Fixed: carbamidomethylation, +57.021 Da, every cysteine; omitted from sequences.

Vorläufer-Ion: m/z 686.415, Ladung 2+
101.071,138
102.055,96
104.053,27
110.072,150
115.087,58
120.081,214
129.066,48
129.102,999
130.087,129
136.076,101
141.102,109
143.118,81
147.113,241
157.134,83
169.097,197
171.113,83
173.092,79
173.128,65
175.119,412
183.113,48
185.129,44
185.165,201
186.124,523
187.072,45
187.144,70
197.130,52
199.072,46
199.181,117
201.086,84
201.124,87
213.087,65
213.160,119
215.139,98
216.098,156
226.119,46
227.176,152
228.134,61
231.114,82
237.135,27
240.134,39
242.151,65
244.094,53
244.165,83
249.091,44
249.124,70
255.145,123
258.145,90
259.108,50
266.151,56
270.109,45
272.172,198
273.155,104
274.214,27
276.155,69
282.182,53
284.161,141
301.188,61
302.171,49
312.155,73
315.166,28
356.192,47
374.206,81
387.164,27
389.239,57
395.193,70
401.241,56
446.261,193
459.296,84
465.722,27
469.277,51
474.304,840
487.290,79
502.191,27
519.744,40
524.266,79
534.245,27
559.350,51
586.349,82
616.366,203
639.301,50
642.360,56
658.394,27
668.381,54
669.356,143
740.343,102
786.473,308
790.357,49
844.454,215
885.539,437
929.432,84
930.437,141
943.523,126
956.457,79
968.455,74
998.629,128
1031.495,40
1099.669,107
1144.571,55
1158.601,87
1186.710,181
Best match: GKSTIVVAGIGIEK
Conf.: very high
Mods: none
Bonds covered: 11 of 13
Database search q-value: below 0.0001
Protein: Matrix-associated zinc metalloprotease FibA (fibA, Q1CZD2)
Residues: 454-467
Observed mass: 1370.815 Da
Stretches of unproven order: G1-K2, V7-A8
Peak annotations: imm E at 102.055 | y1-H2O at 129.102 | y1-NH3 at 130.087 | y1 at 147.113 | b2-NH3 at 169.097 | b2 at 186.124 | int. VAG at 228.134 | int. AGI at 242.151 | b3-H2O at 255.145 | y2-H2O at 258.145 | b3 at 273.155 | y2 at 276.155 | int. STI-H2O at 284.161 | int. STI at 302.171 | b4-H2O at 356.192 | b4 at 374.206 | y3 at 389.239 | int. STIV at 401.241 | y4 at 446.261 | a5 at 459.296 | b5-H2O at 469.277 | b5 at 487.290 | y5 at 559.350 | b6 at 586.349 | y6 at 616.366 | y8 at 786.473 | y9 at 885.539 | y10 at 998.629 | y11 at 1099.669 | y12 at 1186.710

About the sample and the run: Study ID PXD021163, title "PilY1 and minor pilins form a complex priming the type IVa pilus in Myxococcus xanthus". The sample was prepared from Myxococcus xanthus DK 1622. Sample details: strain: DK1622 derivative. The proteins had been digested by trypsin. The mass spectrometer was Q Exactive.